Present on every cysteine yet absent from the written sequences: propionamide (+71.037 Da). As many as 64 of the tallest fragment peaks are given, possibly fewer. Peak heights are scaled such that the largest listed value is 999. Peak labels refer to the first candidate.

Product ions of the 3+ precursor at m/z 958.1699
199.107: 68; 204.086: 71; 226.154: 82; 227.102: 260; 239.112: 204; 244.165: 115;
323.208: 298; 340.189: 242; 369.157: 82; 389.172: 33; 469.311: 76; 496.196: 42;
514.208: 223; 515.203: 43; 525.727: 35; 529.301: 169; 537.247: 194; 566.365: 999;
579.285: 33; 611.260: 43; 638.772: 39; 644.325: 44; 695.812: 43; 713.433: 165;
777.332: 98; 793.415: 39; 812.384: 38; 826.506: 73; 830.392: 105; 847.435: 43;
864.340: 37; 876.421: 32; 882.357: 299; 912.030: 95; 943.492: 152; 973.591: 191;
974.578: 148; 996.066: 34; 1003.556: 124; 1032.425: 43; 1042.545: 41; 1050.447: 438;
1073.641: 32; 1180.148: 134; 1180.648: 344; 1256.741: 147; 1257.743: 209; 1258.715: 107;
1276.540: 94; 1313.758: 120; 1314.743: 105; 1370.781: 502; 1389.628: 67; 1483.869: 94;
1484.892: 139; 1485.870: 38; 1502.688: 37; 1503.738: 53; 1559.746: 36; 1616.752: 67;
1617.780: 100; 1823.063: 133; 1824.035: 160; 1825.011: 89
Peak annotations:
| m/z | ion |
|---|---|
| 199.11 | internal PE-CO |
| 226.15 | y2-H2O |
| 227.10 | internal PE |
| 239.11 | b2 |
| 244.17 | y2 |
| 323.21 | internal PPK |
| 369.16 | internal CPP |
| 469.31 | y4 |
| 496.20 | b4-H2O |
| 514.21 | b4 |
| 525.73 | b9^2 |
| 537.25 | internal PPCPA |
| 566.37 | y5 |
| 611.26 | b5 |
| 638.77 | b11^2 |
| 713.43 | y6 |
| 826.51 | y7 |
| 864.34 | b7-H2O |
| 882.36 | b7 |
| 912.03 | y17^2 |
| 973.59 | y8 |
| 996.07 | y19^2 |
| 1032.43 | b9-H2O |
| 1050.45 | b9 |
| 1180.15 | y22^2 |
| 1180.65 | y22^2+i |
| 1256.74 | y11 |
| 1257.74 | y11+i |
| 1276.54 | b11 |
| 1313.76 | y12 |
| 1370.78 | y13 |
| 1389.63 | b12 |
| 1483.87 | y14 |
| 1502.69 | b13 |
| 1559.75 | b14 |
| 1616.75 | b15 |
| 1823.06 | y17 |
Possible sequences:
#1 THTCPPCPAPELLGGPSVFLFPPKPK (prob. 0.99)
Elemental formula: C134H206N32O34S2 | Calculated mass: 2871.4816 Da | Intensity explained: 73% | Precursor neutral mass: 2871.488 Da | Order not shown by the fragments: T1-H2, T3-C4, P6-C7, P8-A9, P10-E11, P16-V18, P23-K24, P25-K26

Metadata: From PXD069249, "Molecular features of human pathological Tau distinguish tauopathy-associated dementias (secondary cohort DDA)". The sample was sourced from Homo sapiens. Pathological Tau was isolated from post-mortem brain tissue of people with different tauopathies to find disease-specific molecular features. This subset compares progressive supranuclear palsy, corticobasal degeneration and Pick's disease in one brain region (Brodmann area 39). Conditions of this sample: material: brain tissue, Brodmann area 39; extract: sarkosyl-insoluble fraction; clinical group: Pick's disease. Proteins were proteolysed with trypsin. The mass spectrometer used was Q Exactive HF, with HCD as the fragmentation method.